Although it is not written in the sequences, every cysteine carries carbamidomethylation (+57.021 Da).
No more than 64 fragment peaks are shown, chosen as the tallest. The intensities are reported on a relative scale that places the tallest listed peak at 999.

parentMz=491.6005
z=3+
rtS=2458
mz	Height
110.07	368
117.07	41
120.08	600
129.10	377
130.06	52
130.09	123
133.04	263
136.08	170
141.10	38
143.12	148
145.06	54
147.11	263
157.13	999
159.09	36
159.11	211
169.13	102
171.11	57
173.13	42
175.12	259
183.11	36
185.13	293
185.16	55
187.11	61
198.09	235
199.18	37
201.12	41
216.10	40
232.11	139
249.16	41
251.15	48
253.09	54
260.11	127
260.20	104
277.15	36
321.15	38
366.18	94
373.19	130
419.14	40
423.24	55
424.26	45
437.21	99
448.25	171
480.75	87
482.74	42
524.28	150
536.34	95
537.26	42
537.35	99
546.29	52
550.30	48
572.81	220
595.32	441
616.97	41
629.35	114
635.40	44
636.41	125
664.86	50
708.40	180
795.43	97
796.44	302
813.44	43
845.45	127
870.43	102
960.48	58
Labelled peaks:
m/z 175.12: y(1)
m/z 524.28: y(4)
m/z 595.32: y(5)
m/z 708.40: y(6)
m/z 845.45: y(7)
m/z 423.24: y(7)++
m/z 960.48: y(8)
m/z 480.75: y(8)++
m/z 572.81: y(10)++
m/z 629.35: y(11)++
m/z 664.86: y(12)++
m/z 145.06: b(2)
m/z 216.10: b(3)
m/z 321.15: y(2)-NH3
m/z 198.09: b(3)-H2O
m/z 117.07: a(2)
m/z 366.18: int LDH
m/z 110.07: imm H
m/z 136.08: imm Y
Proposed sequence: GSALALDHIASVYR
Reliability: 0.99
Modified residues: none; Calculated mass: 1471.7783 Da; Bond coverage: 9 of 13; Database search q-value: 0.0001; Source protein: HEAT repeat-containing protein (TGGT1_216590, S7UM02); Residues: 474-487; Observed mass: 1471.780 Da; Order taken from the database: G1-S2, A5-L6, S11-Y13

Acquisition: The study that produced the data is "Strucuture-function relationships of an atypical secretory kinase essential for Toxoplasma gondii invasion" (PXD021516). Organism(s): Toxoplasma gondii GT1. Peptides were generated by digestion with trypsin. The instrument was Q Exactive Plus.